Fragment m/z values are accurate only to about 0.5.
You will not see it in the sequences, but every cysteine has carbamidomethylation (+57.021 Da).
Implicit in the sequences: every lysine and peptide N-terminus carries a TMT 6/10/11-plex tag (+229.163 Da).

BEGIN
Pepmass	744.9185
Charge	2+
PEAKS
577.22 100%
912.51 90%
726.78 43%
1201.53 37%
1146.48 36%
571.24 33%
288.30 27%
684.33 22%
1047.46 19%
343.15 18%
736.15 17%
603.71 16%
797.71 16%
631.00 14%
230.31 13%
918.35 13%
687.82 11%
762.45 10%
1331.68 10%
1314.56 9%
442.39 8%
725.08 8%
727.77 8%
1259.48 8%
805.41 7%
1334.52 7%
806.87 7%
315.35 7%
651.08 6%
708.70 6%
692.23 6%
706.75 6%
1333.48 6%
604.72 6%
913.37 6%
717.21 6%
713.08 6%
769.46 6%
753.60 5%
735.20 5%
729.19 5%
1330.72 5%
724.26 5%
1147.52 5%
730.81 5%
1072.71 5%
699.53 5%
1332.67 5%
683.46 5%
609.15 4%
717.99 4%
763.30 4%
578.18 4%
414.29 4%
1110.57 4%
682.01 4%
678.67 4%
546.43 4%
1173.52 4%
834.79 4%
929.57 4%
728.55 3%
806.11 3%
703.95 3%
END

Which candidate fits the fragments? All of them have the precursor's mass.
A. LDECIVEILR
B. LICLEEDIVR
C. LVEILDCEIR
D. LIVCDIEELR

Which one? C, LVEILDCEIR. Matched b and y ions stand at 6 for A, 5 for B, 16 for C and 7 for D.

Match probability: 99%
What each peak is: 577.22 = y4, 912.51 = b6, 1201.53 = b8, 1146.48 = y9, 571.24 = b3, 288.30 = y2, 684.33 = b4, 1047.46 = y8, 343.15 = b1, 736.15 = p-H2O²⁺, 918.35 = y7, 1314.56 = b9, 442.39 = b2, 805.41 = y6, 692.23 = y5, 913.37 = b6 iso1, 769.46 = a5, 1147.52 = y9 iso1, 578.18 = y4 iso1, 414.29 = a2, 1173.52 = a8